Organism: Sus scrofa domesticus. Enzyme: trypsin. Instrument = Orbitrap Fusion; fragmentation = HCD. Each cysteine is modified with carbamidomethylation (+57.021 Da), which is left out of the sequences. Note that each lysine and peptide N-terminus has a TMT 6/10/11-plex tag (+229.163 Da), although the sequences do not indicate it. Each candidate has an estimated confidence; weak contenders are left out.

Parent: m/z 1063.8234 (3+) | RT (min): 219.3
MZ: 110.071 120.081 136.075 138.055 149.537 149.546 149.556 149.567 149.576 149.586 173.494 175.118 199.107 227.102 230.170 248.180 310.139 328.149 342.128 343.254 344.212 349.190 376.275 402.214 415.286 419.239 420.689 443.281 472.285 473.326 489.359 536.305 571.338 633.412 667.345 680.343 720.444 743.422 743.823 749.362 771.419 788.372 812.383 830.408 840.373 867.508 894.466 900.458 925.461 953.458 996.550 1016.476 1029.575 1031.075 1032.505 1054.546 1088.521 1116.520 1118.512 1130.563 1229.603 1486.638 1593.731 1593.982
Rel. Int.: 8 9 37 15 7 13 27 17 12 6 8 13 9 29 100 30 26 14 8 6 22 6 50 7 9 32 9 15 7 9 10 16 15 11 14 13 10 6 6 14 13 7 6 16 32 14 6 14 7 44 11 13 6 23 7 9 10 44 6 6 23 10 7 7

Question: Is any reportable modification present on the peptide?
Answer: No modification to report.

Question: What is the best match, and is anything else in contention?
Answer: GETYCLYLPETFPEDEGEYMCK
Reliability: 0.99

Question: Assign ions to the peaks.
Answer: imm(F) (120.081); imm(Y) (136.075); tag ion (230.170); internal-PET-H2O (310.139); internal-PET (328.149); internal-PED (342.128); y1+ (376.275); y2+ (536.305); y3+ (667.345); b4+ (680.343); y10++ (743.823); a5+ (812.383); y4+ (830.408); b5+ (840.373); a6+ (925.461); b6+ (953.458); y6+ (1016.476); a7+ (1088.521); b7+ (1116.520); b8+ (1229.603); y10+ (1486.638)

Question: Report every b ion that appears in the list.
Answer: b4, b5, b6, b7 and b8.